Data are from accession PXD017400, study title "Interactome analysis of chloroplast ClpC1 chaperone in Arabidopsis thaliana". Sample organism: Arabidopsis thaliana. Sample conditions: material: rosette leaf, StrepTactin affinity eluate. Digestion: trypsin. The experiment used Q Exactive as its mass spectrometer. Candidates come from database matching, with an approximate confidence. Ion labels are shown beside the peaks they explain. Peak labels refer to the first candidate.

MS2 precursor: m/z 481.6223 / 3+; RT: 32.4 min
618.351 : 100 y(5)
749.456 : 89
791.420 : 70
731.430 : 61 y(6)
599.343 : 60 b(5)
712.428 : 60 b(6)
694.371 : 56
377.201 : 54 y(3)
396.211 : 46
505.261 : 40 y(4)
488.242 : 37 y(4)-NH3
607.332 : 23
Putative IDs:
#1 LKDLELLLQTEK (90%)
Mods: none
Explained intensity: 59%
Bond coverage: 5 of 11
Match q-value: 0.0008
Order not fixed by the main ion series: L1-E5, T10-K12